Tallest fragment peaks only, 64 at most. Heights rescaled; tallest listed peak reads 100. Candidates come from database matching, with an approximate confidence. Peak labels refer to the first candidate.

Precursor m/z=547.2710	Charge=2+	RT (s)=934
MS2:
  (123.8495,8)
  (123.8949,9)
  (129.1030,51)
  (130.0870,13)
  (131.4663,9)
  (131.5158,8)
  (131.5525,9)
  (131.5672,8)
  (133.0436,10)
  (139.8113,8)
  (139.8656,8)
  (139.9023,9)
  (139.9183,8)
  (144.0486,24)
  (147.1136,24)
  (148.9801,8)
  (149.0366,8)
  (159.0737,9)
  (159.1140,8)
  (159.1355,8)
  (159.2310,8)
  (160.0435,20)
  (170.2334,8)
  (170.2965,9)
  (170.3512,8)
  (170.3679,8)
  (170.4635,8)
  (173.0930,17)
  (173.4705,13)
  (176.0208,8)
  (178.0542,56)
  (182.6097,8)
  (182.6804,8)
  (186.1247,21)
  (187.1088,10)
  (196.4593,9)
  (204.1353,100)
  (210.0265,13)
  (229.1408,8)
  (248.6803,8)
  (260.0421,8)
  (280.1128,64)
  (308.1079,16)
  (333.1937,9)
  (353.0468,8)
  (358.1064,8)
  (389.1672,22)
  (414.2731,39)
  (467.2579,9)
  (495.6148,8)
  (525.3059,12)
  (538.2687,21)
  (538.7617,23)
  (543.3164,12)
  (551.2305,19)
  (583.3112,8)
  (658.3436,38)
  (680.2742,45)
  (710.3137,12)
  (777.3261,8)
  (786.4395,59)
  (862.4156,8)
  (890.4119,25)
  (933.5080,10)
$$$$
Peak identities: 129.1030 y1-H2O, 130.0870 y1-NH3, 133.0436 a1, 147.1136 y1, 186.1247 y2-H2O, 187.1088 y2-NH3, 204.1353 y2, 280.1128 a2, 308.1079 b2, 389.1672 b6^2, 414.2731 y4, 467.2579 y8^2, 525.3059 y5-H2O, 538.2687 parent-H2O^2, 538.7617 parent-NH3^2, 543.3164 y5, 551.2305 b4, 658.3436 y6, 680.2742 b5, 777.3261 b6, 786.4395 y7, 862.4156 a7, 890.4119 b7, 933.5080 y8
Best candidate: C[+57.0215]FKDEPIGK
Chance of being right: 0.99
Lower-ranked matches: n/a
Mods: carbamidomethylation on C1
Calculated mass: 1092.5274 Da
Error: +0.1 ppm
Bonds covered: 8 of 8
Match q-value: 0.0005
Order not fixed by the main ion series: none

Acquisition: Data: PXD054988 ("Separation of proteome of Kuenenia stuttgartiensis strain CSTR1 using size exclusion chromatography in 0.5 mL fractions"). The sample under study is from Candidatus Kuenenia stuttgartensis. The sample: run type: fraction series; strain: CSTR1; material: cell extract; extract: size exclusion fraction F17 (0.5 mL); fraction: F17. The protein sample was treated with trypsin for digestion. Instrument and fragmentation method: Orbitrap Fusion, HCD.